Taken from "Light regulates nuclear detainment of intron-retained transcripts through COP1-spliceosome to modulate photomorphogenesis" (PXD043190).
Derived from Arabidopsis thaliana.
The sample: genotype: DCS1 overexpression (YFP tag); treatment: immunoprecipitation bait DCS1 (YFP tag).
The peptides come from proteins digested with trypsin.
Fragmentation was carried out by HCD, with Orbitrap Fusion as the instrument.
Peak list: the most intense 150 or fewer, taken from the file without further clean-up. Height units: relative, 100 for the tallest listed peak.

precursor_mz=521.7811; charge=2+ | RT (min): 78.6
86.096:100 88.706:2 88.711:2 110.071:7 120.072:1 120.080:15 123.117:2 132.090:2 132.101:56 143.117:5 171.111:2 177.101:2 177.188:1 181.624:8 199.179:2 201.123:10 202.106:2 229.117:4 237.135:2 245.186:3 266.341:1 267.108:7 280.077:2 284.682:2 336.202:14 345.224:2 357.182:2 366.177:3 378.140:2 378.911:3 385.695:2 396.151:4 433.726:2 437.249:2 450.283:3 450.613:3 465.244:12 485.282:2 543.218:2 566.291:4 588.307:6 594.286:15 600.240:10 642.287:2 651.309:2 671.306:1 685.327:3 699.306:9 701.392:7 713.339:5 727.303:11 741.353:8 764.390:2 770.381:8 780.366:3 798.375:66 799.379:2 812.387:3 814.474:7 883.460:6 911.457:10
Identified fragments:
86.096,immonium L/I
110.071,immonium H
120.080,immonium F
132.101,y1
143.117,internal GI-CO
171.111,internal GI
237.135,internal VH
245.186,y2
267.108,internal HE
336.202,b3
366.177,internal VHE
378.140,internal HEE-H2O
396.151,internal HEE
437.249,a4
465.244,b4
543.218,internal HEEF
566.291,a5
594.286,b5
741.353,b6
770.381,a7
780.366,b7-H2O
798.375,b7
799.379,b7+i
883.460,a8
911.457,b8
Proposed peptide: VVHEEFGIL
Estimated probability: 99%
Molecular formula: C49H75N11O14
Calculated monoisotopic mass: 1041.5495 Da
Precursor mass error: -1.8 ppm
Explained intensity: 73%
Bond coverage: 6 of 8
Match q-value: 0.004
Termini: one end was not made by the enzyme